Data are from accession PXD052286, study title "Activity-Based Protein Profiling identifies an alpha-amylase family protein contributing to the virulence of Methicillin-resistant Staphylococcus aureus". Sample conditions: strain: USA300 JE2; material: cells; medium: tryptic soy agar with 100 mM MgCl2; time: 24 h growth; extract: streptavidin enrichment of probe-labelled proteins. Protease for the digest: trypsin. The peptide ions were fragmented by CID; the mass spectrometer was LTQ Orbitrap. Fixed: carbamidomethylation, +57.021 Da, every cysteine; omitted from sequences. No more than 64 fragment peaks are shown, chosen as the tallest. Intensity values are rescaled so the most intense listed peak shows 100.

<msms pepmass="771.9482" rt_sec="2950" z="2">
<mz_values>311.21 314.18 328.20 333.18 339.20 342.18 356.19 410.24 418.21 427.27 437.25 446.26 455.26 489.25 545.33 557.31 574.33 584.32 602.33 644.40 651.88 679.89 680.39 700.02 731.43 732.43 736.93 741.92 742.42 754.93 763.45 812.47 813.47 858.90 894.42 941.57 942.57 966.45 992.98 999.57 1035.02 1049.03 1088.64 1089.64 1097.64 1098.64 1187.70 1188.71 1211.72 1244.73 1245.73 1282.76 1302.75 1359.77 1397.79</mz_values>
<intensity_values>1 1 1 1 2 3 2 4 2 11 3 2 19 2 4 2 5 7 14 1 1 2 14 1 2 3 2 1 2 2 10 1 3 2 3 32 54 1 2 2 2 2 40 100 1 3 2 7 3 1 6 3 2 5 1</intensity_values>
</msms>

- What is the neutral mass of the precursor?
  1541.882 Da [(m/z − 1.00728) × 2].

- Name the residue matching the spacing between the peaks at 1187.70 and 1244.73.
  gap=57.03; residue=glycine (G); residue mass=57.02

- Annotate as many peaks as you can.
  333.18 y3 +ADK | 446.26 y4 +L | 545.33 y5 +V | 644.40 y6 +V | 731.43 y7 +S | 941.57 y9 +PI | 1088.64 y10 +F | 1187.70 y11 +V | 1244.73 y12 +G | 679.89 y14(2+) +GG | 356.19 b5 | 455.26 b6 +V | 602.33 b7 +F | 812.47 b9 +PI | 1097.64 b12 +SVV | 437.25 b6-H2O | 584.32 b7-H2O | 328.20 a5 | 427.27 a6 | 574.33 a7

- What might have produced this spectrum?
  1. ALGGGVFPISVVLADK - near certain, 99%

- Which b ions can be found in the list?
  b5, b6, b7, b9 and b12.